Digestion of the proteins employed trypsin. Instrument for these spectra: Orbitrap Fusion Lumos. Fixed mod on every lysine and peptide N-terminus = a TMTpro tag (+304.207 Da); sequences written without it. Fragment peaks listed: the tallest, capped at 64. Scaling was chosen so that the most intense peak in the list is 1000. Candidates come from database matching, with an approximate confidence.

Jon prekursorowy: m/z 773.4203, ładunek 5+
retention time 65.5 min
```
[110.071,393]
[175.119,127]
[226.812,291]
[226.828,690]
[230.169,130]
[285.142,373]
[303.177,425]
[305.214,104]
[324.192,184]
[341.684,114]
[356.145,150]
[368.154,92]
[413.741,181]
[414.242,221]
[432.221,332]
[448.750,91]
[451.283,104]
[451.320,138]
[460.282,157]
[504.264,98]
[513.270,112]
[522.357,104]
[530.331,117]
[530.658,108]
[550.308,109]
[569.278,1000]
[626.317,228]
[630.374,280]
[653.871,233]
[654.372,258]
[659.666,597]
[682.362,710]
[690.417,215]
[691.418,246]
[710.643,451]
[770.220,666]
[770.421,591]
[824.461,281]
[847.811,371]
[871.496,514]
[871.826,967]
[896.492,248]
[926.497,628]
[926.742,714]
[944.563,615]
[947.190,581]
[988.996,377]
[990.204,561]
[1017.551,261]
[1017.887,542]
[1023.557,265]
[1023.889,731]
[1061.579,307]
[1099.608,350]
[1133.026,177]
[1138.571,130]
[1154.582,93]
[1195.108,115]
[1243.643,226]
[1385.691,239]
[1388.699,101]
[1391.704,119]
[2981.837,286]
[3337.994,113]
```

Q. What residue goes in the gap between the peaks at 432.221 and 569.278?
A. gap=137.057; residue=histidine (H); residue mass=137.059

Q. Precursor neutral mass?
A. Mass (neutral) 3862.065 Da, computed as (m/z − 1.00728) × 5.

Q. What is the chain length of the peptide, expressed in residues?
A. A total of 29 residues.

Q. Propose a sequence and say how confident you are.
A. RADEGKLPLALDSRPPSEAPEETLLHEQR
Estimated confidence: confident, 99%
Not ruled out: none in contention

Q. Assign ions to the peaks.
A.
175.119,y(1)
303.177,y(2)
432.221,y(3)
569.278,y(4)
285.142,y(4)(2+)
682.362,y(5)
341.684,y(5)(2+)
896.492,y(7)
448.750,y(7)(2+)
513.270,y(8)(2+)
1154.582,y(9)
626.317,y(10)(2+)
324.192,b(3)(2+)
460.282,b(7)(3+)
530.331,b(9)(3+)
944.563,b(12)(2+)
847.811,b(18)(3+)
871.496,b(19)(3+)
1023.557,b(23)(3+)
504.264,y(8)-H2O(2+)
356.145,internal-PEE
110.071,immonium H
305.214,whole tag
871.826,b(19)(3+)+i
1023.889,b(23)(3+)+i

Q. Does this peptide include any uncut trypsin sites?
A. missed=2; after R1 and K6.

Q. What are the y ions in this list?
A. y1, y2, y3, y4, y5, y7, y8, y9 and y10.

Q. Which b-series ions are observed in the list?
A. b3, b7, b9, b12, b18, b19 and b23.